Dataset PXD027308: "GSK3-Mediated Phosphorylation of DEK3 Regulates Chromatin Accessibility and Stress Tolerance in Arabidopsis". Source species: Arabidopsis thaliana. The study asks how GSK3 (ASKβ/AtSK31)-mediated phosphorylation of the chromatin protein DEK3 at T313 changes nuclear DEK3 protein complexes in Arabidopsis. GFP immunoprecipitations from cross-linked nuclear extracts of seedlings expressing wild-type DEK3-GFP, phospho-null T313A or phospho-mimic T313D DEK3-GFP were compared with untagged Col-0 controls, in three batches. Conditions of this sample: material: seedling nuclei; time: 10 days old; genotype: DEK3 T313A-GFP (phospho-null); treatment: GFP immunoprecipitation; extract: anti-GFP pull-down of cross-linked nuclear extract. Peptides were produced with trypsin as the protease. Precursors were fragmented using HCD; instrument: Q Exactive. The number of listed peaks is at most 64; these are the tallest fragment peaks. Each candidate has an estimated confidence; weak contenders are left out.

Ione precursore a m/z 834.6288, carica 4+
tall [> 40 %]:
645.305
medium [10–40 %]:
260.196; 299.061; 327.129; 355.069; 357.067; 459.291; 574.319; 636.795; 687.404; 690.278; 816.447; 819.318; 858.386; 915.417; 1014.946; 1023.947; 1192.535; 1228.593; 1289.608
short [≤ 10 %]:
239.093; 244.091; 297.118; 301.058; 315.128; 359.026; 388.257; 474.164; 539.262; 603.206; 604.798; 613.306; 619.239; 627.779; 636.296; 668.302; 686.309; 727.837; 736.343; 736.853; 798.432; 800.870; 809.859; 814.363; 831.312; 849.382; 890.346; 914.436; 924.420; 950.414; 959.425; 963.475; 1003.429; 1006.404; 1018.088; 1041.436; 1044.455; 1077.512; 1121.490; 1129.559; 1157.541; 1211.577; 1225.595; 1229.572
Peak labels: 260.196 y2, 388.257 y3, 459.291 y4, 574.319 y5, 687.404 y6, 816.447 y7, 963.475 y8, 1077.512 y9, 539.262 y9^2, 1192.535 y10, 1289.608 y11, 645.305 y11^2, 244.091 b2, 315.128 b3, 686.309 b7, 915.417 b9, 1044.455 b10, 1157.541 b11, 1228.593 b12, 736.343 b14^2, 800.870 b15^2, 858.386 b16^2, 959.425 b18^2, 1023.947 b19^2, 798.432 y7-H2O, 1225.595 y11-CH4SO, 613.306 y11-CH4SO^2, 636.296 y11-H2O^2, 636.795 y11-NH3^2, 297.118 b3-H2O, 668.302 b7-H2O, 727.837 b14-NH3^2, 849.382 b16-H2O^2, 950.414 b18-H2O^2, 1014.946 b19-H2O^2, 1121.490 b21-NH3^2, 327.129 internal-PDN, 474.164 internal-PDNM[Oxidation], 603.206 internal-PDNM[Oxidation]E
Leading candidate: ENAGGKETQELAKDEDMAEPDNM[Oxidation]EIDAQIK
Conf.: confident
Calculated monoisotopic mass: 3334.4817 Da | Mass error: +1.3 ppm | Share of listed intensity explained: 74% | Cleavages seen: 21 of 29 | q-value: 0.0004 | Order not fixed by the main ion series: E1-N2, G4-E7, T8-Q9, K13-D14, M17-A18, I29-K30